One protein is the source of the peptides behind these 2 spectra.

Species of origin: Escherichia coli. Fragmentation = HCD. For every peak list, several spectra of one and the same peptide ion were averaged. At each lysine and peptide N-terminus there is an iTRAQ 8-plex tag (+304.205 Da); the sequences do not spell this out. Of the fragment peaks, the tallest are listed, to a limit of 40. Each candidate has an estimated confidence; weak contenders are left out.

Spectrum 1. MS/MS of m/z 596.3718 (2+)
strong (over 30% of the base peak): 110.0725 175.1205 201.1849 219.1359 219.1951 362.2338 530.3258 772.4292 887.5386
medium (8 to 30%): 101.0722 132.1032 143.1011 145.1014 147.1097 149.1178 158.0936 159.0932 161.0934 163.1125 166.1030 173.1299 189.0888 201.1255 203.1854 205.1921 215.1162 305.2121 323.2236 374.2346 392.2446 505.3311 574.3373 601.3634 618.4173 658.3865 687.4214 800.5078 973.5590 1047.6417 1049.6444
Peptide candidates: {"SLIQTIGR": "very high, 99%"}
Interpreted peaks: 175.1205 (y1); 574.3373 (y5); 687.4214 (y6); 800.5078 (y7); 392.2446 (b1); 505.3311 (b2); 618.4173 (b3); 158.0936 (y1-NH3); 215.1162 (y2-NH3); 101.0722 (Imm-Q); 305.2121 (tag ion)

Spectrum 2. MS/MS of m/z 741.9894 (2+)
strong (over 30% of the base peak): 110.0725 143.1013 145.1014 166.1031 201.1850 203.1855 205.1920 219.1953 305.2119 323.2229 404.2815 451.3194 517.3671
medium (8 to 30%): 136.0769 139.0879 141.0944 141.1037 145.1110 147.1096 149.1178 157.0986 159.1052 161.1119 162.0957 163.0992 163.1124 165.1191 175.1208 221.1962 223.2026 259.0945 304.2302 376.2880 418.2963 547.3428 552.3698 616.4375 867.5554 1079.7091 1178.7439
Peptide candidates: {"VLVTTLTK": "very high, 99%"}
Interpreted peaks: 451.3194 (y1); 552.3698 (y2); 867.5554 (y5); 1079.7091 (y7); 404.2815 (b1); 517.3671 (b2); 616.4375 (b3); 376.2880 (a1); 305.2119 (tag ion)

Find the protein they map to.
UvrABC system protein B (uvrB, P0A8F8).

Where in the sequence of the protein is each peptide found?
VLVTTLTK (449-456), SLIQTIGR (534-541).

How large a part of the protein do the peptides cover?
That is 16 of 673 residues, so 2%.